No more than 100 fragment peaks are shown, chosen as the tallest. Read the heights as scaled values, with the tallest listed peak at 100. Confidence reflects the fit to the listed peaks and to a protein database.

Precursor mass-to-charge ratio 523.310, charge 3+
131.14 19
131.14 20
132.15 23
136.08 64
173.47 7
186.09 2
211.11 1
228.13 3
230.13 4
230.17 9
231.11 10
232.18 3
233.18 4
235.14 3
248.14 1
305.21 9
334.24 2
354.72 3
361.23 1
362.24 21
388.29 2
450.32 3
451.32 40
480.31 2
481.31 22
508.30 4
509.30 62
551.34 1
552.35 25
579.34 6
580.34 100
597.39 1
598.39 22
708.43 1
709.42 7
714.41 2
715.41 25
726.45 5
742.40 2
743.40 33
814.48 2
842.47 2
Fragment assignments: 136.08 = Imm-Y | 228.13 = VQ internal | 305.21 = intact tag | 334.24 = a1 | 362.24 = b1 | 451.32 = y1 | 481.31 = a2 | 509.30 = b2 | 552.35 = a3 | 580.34 = b3 | 598.39 = y2 | 708.43 = y3-18 | 709.42 = y3-17 | 715.41 = a4 | 726.45 = y3 | 743.40 = b4 | 814.48 = a5 | 842.47 = b5
Call: [iTRAQ8plex]-GFAYVQFK[iTRAQ8plex] [99%]
Molecular formula: C62[13C]14H114N16[15N]2O17 | Matched intensity: 77% | Protein's organism: Saccharomyces cerevisiae | Neutral mass: 1566.908 Da | Order not fixed by the main ion series: none

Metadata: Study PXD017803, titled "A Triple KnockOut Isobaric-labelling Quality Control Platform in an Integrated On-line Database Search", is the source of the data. Source organism: Saccharomyces cerevisiae. Protein digestion was performed with trypsin. Acquired with HCD fragmentation.